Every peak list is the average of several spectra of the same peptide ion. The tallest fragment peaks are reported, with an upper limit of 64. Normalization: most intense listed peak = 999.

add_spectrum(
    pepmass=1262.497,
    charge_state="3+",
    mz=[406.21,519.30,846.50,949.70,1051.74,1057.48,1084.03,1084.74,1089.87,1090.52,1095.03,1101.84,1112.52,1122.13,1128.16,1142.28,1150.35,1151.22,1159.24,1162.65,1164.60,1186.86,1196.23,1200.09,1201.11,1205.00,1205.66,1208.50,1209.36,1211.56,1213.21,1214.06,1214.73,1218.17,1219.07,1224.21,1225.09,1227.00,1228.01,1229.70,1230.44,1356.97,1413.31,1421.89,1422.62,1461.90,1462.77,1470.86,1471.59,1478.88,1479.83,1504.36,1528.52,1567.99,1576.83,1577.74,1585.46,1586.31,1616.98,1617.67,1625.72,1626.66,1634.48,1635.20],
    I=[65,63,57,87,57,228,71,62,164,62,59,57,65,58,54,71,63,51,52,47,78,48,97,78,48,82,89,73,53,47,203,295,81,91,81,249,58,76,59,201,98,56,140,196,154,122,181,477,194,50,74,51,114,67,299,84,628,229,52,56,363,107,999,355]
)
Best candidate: FEEIPDDPNNSLDNTENSEHMNTNNNS(+79.97)DQNEK (0.75); FEEIPDDPNNSLDNTENSEHMNT(+79.97)NNNSDQNEK (0.10)
Same sequence; the site is what is uncertain.
What each peak is (top candidate): 406.21 b3 | 519.30 b4 | 846.50 b7 | 1057.48 b9 | 1089.87 y28³⁺ | 1142.28 y9 | 1150.35 y19²⁺ | 1159.24 y20-H3PO4²⁺ | 1413.31 y24-H2O²⁺ | 1421.89 y24²⁺ or y25-H3PO4²⁺ | 1470.86 y25²⁺ | 1471.59 y12-NH3 | 1528.52 y26²⁺ or b27-H3PO4²⁺ | 1576.83 y27-H2O²⁺ or b27²⁺ | 1625.72 y13 | 1626.66 y13 13C | 1634.48 y28²⁺ or b28²⁺

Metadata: The origin of the sample is Plasmodium falciparum. For these spectra the fragmentation method was CID. Low-resolution MS/MS; allow 0.5 m/z on fragment masses.